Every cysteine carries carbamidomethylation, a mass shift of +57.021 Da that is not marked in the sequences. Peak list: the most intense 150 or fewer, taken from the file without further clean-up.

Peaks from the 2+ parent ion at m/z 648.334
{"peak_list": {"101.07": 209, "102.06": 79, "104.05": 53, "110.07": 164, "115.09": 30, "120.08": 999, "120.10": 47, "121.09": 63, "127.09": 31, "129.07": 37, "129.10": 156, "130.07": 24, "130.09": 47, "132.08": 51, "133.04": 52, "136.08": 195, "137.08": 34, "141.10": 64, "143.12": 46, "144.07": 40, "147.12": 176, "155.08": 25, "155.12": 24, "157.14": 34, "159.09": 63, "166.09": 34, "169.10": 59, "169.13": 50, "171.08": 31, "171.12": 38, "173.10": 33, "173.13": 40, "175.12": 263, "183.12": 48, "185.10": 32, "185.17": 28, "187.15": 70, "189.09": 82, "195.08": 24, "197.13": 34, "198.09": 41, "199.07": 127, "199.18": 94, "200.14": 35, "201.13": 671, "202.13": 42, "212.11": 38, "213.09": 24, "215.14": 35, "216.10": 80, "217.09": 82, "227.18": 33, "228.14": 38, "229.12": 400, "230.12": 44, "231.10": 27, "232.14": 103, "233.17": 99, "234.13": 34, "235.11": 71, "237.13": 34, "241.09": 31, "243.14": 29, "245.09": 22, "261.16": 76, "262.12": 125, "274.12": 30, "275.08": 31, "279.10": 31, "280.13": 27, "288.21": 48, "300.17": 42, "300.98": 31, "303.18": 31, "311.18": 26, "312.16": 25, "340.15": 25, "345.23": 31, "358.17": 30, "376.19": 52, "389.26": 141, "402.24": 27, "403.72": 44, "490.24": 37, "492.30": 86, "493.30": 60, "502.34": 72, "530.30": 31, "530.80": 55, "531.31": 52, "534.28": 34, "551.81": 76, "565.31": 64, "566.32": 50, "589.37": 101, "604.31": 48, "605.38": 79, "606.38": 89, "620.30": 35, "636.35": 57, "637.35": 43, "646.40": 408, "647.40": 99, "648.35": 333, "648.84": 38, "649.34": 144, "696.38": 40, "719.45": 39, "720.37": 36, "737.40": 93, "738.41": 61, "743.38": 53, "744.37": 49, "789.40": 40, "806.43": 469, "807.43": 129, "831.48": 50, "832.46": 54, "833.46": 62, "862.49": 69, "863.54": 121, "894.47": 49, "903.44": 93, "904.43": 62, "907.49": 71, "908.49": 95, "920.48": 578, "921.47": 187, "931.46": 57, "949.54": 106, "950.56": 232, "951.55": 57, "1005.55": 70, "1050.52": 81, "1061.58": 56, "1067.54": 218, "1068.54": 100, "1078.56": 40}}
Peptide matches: {"DLFNCGSLTIR": "99%"}
Elemental formula: C55H90N16O18S
Explained intensity: 44%
Backbone bonds with an ion: 9 of 10
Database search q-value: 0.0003
Protein match: 2-oxoisovalerate dehydrogenase subunit beta, mitochondrial (BCKDHB, P21953)
Species: Homo sapiens
Cleavage: one end was not made by the enzyme
Residues the ladder does not order: D1-L2
Peak labels:
120.08 immonium F
121.09 immonium F 13C
133.04 immonium C(cam)
175.12 y1
201.13 a2
202.13 a2 13C
229.12 b2
230.12 b2 13C
233.17 int LF-CO
261.16 int LF
288.21 y2
376.19 b3
389.26 y3
403.72 y7++
490.24 b4
502.34 y4
534.28 y9++
589.37 y5
646.40 y6
647.40 y6 13C
789.40 y7-NH3
806.43 y7
807.43 y7 13C
903.44 y8-NH3
920.48 y8
1050.52 y9-NH3
1067.54 y9
1068.54 y9 13C

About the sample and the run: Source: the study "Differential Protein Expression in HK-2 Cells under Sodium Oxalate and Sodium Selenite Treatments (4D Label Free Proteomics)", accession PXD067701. Sampled organism(s): Homo sapiens. The sample: strain: HK-2; material: cells; treatment: sodium oxalate. Digestion of the proteins employed trypsin. The measurements used Q Exactive as the mass spectrometer and HCD for fragmentation.